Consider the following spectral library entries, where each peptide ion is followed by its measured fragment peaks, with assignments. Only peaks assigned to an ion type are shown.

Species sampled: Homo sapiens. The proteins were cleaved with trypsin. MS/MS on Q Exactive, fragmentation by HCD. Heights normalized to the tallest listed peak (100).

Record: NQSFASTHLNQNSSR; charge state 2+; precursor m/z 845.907
158.093	6	y_1-NH3
175.120	19	y_1
216.098	10	internal QS
225.098	10	b_2-H2O
226.083	48	b_2-NH3
235.108	7	internal SF
243.110	100	b_2
262.152	17	y_2
312.132	59	b_3-H2O
313.115	14	b_3-NH3
330.142	41	b_3
459.201	42	b_4-H2O
463.230	22	y_4
477.212	10	b_4
478.243	14	y_8²⁺
528.765	13	y_9²⁺
572.281	12	y_10²⁺
591.287	18	y_5
681.333	21	y_12²⁺
705.330	86	y_6
724.849	38	y_13²⁺
818.414	70	y_7
836.893	23	precursor-H2O²⁺
837.390	59	precursor-NH3²⁺
837.893	68	precursor-NH3²⁺+i
955.473	96	y_8
986.474	27	b_9
1056.524	34	y_9
1143.556	91	y_10
1214.593	88	y_11
1344.633	15	y_12-NH3
1361.659	48	y_12
1448.700	52	y_13
Assignment confidence: 99%

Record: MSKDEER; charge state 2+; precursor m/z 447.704
84.045	14	E-H2O immonium
84.082	52	K-NH3 immonium
104.054	100	M immonium
112.088	20	R-NH3 immonium
158.093	19	y_1-NH3
175.120	42	y_1
191.086	24	a_2
219.081	10	b_2
304.163	23	y_2
330.152	15	b_3-NH3
338.668	21	y_5²⁺
382.185	37	y_6²⁺
433.206	20	y_3
548.234	51	y_4
659.297	33	y_5-NH3
676.328	22	y_5
763.358	26	y_6
Assignment confidence: 99%